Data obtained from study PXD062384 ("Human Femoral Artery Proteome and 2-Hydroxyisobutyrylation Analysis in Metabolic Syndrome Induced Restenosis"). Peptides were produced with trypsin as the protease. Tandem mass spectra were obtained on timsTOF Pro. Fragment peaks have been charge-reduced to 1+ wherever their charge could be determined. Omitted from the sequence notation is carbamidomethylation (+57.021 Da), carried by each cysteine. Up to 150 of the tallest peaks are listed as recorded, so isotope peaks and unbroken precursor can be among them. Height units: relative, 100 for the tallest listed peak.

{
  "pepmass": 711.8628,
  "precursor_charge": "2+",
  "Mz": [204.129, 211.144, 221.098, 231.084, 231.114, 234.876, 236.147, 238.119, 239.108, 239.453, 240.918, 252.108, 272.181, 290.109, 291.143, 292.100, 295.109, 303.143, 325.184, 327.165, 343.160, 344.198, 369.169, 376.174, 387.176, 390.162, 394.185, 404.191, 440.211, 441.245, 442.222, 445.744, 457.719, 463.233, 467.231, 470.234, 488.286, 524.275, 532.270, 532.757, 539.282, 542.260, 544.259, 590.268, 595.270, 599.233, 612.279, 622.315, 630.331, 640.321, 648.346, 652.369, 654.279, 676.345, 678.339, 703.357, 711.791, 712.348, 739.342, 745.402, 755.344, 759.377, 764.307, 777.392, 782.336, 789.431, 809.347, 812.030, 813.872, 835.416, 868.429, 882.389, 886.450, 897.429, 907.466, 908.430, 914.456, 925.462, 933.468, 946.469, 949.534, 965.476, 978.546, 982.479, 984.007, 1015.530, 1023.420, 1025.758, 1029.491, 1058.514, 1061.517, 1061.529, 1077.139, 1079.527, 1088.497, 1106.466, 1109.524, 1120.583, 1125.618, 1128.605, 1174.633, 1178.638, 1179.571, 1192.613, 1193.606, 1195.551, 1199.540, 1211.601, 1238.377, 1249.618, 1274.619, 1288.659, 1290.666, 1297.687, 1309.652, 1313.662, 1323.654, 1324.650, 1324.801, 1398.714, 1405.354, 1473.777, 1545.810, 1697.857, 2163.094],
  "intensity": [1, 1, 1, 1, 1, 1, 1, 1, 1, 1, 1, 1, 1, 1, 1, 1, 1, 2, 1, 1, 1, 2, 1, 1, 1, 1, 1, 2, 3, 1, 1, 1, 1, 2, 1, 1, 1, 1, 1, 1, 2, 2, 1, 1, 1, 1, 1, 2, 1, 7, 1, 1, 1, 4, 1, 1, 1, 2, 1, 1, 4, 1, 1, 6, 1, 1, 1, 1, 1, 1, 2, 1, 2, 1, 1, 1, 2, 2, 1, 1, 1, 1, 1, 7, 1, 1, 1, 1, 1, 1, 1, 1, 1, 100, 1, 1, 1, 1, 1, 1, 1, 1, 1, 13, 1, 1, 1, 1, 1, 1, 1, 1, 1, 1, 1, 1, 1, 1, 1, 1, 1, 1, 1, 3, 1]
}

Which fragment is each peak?
303.143 is y2, 404.191 is y3, 640.321 is y5, 755.344 is y6, 868.429 is y7, 925.462 is y8, 463.233 is y8²⁺, 982.479 is y9, 1079.527 is y10, 1192.613 is y11, 231.114 is b2, 344.198 is b3, 441.245 is b4, 1120.583 is b11, 622.315 is y5-H2O, 369.169 is y6-H2O²⁺, 1061.529 is y10-H2O, 703.357 is precursor-NH3²⁺, 211.144 is internal-IP, 325.184 is internal-IPGG, 343.160 is internal-GGID, 376.174 is internal-HTH, 440.211 is internal-PGGID, 539.282 is internal-PGGIDV, 1193.606 is y11 M+1

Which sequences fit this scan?
* MVIPGGIDVHTHF 0.99

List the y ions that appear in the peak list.
y2, y3, y5, y6, y7, y8, y9, y10 and y11.